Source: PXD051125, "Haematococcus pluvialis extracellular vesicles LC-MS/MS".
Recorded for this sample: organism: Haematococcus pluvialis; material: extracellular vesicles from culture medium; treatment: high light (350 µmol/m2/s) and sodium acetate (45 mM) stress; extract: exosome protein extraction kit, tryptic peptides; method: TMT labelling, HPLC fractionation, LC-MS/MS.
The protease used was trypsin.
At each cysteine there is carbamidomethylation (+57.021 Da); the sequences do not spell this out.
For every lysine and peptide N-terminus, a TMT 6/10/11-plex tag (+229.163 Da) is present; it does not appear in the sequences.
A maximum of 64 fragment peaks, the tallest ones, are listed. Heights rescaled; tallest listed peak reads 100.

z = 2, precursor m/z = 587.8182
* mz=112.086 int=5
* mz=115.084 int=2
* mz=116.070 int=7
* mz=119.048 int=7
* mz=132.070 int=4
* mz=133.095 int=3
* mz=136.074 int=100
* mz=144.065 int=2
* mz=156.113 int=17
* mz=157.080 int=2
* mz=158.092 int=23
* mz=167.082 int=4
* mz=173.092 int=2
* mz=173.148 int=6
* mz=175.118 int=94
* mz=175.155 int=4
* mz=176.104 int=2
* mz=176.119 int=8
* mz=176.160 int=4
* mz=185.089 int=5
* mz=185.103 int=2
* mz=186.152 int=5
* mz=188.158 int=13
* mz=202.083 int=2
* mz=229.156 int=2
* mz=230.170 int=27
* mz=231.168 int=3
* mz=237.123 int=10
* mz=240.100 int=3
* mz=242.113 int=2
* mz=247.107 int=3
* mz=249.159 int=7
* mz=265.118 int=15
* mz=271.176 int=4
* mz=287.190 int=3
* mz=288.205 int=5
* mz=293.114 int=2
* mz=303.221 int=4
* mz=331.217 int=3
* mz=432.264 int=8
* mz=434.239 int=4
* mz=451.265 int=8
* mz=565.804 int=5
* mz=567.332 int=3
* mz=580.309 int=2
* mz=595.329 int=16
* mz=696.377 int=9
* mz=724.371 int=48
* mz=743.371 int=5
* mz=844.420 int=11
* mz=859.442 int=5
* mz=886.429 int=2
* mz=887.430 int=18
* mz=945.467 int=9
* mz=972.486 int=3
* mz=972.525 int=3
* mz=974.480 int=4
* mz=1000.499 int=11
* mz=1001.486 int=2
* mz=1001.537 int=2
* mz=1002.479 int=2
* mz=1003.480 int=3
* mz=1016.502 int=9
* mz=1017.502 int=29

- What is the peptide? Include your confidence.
  TTYEYLR
Probability: 99%

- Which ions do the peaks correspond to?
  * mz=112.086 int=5 Imm-R-NH3
* mz=115.084 int=2 ?
* mz=116.070 int=7 ?
* mz=119.048 int=7 ?
* mz=132.070 int=4 ?
* mz=133.095 int=3 ?
* mz=136.074 int=100 Imm-Y
* mz=144.065 int=2 ?
* mz=156.113 int=17 ?
* mz=157.080 int=2 ?
* mz=158.092 int=23 y1-NH3
* mz=167.082 int=4 ?
* mz=173.092 int=2 ?
* mz=173.148 int=6 ?
* mz=175.118 int=94 y1
* mz=175.155 int=4 ?
* mz=176.104 int=2 ?
* mz=176.119 int=8 ?
* mz=176.160 int=4 ?
* mz=185.089 int=5 ?
* mz=185.103 int=2 ?
* mz=186.152 int=5 ?
* mz=188.158 int=13 ?
* mz=202.083 int=2 ?
* mz=229.156 int=2 ?
* mz=230.170 int=27 tag ion
* mz=231.168 int=3 ?
* mz=237.123 int=10 TY-CO internal
* mz=240.100 int=3 ?
* mz=242.113 int=2 ?
* mz=247.107 int=3 TY-H2O internal
* mz=249.159 int=7 ?
* mz=265.118 int=15 TY internal
* mz=271.176 int=4 y2-NH3
* mz=287.190 int=3 ?
* mz=288.205 int=5 y2
* mz=293.114 int=2 YE internal
* mz=303.221 int=4 a1
* mz=331.217 int=3 b1
* mz=432.264 int=8 b2
* mz=434.239 int=4 y3-NH3
* mz=451.265 int=8 y3
* mz=565.804 int=5 ?
* mz=567.332 int=3 a3
* mz=580.309 int=2 y4
* mz=595.329 int=16 b3
* mz=696.377 int=9 a4
* mz=724.371 int=48 b4
* mz=743.371 int=5 y5
* mz=844.420 int=11 y6
* mz=859.442 int=5 a5
* mz=886.429 int=2 ?
* mz=887.430 int=18 b5
* mz=945.467 int=9 ?
* mz=972.486 int=3 ?
* mz=972.525 int=3 ?
* mz=974.480 int=4 ?
* mz=1000.499 int=11 ?
* mz=1001.486 int=2 ?
* mz=1001.537 int=2 ?
* mz=1002.479 int=2 ?
* mz=1003.480 int=3 ?
* mz=1016.502 int=9 ?
* mz=1017.502 int=29 ?

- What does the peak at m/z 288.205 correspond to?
  Peak m/z 288.205 -> y2: the last 2 residues (LR), charge 1+.